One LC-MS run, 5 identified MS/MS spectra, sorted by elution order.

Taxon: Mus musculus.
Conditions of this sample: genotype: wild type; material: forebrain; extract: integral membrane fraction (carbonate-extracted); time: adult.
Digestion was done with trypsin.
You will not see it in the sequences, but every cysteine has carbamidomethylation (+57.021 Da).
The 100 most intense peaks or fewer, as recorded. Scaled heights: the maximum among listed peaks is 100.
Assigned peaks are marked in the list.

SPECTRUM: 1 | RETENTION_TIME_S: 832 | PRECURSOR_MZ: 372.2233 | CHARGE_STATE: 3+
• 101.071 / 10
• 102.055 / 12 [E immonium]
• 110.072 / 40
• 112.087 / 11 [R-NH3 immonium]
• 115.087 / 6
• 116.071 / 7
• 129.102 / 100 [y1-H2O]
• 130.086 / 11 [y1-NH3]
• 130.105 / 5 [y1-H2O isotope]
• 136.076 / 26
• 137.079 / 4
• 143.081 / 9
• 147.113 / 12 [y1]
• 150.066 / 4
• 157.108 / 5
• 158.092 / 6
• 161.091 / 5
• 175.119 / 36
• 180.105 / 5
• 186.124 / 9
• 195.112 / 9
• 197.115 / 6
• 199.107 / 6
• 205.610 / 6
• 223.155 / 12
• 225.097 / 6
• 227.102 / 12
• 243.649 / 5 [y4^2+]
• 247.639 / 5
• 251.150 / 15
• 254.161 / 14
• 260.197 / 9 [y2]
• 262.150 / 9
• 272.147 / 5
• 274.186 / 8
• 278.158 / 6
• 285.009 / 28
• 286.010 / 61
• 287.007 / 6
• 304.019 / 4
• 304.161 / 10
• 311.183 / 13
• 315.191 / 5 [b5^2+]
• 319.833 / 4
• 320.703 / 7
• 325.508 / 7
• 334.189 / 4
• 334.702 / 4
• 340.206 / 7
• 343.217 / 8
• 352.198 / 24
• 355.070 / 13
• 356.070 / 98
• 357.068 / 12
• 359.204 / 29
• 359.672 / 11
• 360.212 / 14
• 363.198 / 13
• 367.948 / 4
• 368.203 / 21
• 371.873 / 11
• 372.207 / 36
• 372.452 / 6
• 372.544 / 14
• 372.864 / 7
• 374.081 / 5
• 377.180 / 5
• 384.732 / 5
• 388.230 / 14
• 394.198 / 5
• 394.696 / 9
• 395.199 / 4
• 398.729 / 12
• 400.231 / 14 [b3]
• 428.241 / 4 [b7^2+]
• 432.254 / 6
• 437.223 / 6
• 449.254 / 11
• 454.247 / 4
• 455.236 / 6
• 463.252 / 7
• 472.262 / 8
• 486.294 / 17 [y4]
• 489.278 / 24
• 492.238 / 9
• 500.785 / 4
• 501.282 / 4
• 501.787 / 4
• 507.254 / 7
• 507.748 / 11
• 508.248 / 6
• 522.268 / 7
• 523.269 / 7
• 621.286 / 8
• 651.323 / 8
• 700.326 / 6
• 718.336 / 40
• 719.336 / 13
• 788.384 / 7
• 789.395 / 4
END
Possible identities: {"RKDTKPELK": "85%"}
Precursor error: -2.3 ppm; Explained intensity: 17%
Probably mixed in: RPGGSQGKPEETSR, charge 4, m/z 372.19; its peaks: y1 175.12, b2 254.16, y2 262.15, b3 311.18, y3 363.20, b4 368.20, b5 455.24, y4 492.24, y5 621.29, y6 718.34

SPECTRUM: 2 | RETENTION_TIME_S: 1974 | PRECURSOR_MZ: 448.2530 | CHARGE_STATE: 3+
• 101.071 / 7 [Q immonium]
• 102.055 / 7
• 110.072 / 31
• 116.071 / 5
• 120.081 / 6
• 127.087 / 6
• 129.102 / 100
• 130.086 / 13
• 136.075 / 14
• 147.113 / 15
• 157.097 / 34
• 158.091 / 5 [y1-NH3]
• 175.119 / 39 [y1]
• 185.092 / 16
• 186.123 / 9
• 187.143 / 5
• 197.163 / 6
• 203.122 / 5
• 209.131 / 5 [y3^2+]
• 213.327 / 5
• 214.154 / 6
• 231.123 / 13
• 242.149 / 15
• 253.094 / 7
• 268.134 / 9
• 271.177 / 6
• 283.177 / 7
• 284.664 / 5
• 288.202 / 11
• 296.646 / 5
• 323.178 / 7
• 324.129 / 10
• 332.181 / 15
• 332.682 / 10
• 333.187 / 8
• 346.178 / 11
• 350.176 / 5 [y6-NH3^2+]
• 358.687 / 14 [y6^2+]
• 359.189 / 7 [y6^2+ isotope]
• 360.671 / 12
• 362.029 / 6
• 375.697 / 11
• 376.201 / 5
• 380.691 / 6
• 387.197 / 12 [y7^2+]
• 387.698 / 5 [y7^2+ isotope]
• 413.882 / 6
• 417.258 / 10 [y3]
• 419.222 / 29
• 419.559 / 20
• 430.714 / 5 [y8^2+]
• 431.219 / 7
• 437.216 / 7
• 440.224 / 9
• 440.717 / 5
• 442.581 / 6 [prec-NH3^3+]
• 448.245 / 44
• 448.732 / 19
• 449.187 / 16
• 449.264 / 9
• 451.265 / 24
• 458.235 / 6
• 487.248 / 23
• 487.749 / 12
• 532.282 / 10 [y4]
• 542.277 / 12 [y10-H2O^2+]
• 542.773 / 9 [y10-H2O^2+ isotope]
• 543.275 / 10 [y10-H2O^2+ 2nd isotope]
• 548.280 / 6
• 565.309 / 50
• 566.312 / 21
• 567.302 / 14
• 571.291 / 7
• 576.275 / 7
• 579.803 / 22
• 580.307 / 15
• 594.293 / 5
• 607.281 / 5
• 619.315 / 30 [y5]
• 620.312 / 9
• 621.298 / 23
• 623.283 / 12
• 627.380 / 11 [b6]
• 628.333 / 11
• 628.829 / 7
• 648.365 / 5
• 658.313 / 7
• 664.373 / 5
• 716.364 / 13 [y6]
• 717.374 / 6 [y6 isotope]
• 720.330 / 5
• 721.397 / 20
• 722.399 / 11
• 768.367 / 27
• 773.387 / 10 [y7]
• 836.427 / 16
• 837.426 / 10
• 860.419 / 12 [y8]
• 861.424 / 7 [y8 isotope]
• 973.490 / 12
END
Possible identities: {"KLQLSGPSDNKR": "99%"}
Precursor error: +0.5 ppm; Explained intensity: 19%
Probably mixed in: SPGKHDGVNYIR, charge 3, m/z 448.23; its peaks: b2 185.09, y2 288.20, y3 451.27, y4 565.31, y5 664.37, y6 721.40, y7 836.43

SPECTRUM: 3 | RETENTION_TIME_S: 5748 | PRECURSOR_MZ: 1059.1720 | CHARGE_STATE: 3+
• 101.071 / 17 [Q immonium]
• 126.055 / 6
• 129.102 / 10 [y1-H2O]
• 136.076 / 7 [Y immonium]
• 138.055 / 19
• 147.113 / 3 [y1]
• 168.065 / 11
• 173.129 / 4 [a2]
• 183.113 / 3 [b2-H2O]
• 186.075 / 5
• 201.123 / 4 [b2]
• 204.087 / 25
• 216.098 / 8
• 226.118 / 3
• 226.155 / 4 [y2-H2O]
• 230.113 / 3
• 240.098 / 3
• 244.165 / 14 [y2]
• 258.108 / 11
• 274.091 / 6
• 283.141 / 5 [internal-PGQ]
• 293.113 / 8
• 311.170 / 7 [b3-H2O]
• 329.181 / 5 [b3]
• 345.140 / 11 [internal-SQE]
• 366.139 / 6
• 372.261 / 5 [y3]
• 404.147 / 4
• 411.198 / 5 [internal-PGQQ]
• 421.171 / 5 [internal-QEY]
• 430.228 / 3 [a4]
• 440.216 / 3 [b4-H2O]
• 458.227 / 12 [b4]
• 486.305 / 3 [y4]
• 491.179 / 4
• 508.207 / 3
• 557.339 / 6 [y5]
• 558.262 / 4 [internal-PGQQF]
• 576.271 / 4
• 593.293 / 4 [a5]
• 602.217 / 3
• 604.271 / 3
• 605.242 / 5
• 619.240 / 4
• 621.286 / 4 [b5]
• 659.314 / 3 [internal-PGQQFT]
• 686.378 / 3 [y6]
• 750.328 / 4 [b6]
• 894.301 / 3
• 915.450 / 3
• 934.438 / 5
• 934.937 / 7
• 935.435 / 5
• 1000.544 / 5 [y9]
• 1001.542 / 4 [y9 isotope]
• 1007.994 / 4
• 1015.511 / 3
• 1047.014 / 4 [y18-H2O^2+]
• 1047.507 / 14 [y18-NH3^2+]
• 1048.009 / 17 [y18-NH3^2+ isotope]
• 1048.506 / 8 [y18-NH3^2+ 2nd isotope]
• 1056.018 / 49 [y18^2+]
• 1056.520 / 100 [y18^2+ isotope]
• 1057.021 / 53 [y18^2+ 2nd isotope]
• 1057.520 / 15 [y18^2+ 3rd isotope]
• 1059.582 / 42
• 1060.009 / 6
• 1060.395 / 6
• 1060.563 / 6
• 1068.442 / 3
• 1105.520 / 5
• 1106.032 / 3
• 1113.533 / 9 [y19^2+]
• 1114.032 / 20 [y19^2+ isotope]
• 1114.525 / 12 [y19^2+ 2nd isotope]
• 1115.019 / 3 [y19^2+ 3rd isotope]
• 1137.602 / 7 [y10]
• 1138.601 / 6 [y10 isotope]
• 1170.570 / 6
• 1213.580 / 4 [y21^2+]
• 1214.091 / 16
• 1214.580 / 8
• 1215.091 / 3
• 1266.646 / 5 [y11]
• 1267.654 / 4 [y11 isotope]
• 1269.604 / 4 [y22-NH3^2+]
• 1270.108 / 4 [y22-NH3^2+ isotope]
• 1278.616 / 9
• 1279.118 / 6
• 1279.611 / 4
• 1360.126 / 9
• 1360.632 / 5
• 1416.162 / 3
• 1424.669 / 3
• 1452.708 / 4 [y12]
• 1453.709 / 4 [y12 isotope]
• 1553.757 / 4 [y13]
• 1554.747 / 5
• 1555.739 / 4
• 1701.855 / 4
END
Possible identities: {"LSQEYESIDPGQQFTWEHSNLEANKPK": "99%"}
Precursor error: +1.5 ppm; Explained intensity: 61%

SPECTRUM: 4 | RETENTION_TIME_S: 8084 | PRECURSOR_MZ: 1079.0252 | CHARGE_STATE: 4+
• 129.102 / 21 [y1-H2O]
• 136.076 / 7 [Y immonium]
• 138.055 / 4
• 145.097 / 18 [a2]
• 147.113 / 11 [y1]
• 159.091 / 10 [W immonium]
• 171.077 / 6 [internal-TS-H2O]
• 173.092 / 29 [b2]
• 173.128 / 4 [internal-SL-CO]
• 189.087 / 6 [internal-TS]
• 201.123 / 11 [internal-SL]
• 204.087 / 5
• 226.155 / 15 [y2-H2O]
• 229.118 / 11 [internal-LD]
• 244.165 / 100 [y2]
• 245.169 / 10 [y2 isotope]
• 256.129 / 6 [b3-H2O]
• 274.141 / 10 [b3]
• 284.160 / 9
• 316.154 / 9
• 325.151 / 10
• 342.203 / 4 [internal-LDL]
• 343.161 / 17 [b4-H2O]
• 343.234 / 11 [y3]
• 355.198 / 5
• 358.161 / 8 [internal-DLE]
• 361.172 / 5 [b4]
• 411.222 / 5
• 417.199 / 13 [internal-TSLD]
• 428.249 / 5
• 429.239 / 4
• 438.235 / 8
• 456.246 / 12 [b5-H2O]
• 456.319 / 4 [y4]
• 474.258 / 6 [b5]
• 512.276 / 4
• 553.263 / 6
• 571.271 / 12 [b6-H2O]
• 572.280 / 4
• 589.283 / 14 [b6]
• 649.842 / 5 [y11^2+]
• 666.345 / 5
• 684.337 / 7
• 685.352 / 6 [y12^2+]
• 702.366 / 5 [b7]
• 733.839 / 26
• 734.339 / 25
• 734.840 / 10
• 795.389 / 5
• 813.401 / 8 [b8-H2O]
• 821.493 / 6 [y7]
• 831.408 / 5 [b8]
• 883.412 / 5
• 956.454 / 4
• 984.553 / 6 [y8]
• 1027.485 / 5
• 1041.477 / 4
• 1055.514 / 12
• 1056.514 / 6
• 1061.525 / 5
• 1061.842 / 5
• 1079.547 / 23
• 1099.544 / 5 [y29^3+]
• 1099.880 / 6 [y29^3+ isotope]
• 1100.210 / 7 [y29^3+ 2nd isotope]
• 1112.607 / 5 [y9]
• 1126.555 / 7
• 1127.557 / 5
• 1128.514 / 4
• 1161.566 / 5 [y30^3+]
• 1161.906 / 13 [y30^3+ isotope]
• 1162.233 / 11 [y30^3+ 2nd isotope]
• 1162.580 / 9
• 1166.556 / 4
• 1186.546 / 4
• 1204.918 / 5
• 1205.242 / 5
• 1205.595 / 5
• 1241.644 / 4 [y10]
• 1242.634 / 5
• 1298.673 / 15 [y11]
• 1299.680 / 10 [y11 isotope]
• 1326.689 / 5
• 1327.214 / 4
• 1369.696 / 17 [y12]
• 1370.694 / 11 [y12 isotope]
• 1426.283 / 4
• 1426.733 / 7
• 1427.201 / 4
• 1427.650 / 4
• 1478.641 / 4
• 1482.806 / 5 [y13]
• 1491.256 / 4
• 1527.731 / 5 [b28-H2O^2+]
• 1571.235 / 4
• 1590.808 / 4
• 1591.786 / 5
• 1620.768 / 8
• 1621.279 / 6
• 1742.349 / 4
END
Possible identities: {"TATSLDLEWDNSEAEAQEYKVVYSTLAGEQYHEVLVPK": "99%"}
Precursor error: +0.4 ppm; Explained intensity: 61%

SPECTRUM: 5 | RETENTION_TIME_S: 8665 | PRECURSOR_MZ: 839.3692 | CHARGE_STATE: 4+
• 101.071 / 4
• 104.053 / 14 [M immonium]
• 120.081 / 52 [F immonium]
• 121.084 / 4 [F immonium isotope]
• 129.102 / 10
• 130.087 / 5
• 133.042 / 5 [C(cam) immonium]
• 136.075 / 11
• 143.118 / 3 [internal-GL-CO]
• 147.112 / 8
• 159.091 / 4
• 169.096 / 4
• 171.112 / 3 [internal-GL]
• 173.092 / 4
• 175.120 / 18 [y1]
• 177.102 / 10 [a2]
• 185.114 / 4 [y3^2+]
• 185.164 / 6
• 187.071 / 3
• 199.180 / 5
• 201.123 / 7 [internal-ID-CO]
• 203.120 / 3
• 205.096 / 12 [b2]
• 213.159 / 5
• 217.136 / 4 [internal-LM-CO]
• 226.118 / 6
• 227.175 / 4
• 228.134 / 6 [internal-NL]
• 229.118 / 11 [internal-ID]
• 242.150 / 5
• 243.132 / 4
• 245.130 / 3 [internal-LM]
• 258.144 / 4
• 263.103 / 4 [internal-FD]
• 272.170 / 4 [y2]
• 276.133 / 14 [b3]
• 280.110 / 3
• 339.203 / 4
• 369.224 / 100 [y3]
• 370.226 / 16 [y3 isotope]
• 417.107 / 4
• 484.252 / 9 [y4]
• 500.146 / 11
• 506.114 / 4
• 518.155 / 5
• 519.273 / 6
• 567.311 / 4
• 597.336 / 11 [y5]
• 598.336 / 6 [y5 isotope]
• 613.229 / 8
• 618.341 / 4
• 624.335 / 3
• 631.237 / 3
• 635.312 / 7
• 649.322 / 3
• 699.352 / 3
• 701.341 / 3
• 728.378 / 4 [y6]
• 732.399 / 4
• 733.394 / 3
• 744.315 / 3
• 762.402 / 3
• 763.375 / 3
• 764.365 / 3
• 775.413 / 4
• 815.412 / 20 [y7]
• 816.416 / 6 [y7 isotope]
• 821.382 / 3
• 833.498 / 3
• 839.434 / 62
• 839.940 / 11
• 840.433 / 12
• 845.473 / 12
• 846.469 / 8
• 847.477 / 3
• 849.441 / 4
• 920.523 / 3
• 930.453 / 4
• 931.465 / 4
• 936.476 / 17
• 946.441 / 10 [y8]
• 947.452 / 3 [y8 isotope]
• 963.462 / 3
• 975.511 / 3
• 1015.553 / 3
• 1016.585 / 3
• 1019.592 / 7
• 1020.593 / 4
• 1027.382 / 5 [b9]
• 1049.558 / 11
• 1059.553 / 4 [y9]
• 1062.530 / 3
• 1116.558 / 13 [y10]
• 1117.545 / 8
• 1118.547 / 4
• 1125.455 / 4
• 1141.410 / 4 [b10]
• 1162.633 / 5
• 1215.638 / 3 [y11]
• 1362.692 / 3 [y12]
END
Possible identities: {"GFAFDCDDVNFTTDNLCFVGLMSMIDPPR": "99%"}
Precursor error: -0.7 ppm; Explained intensity: 50%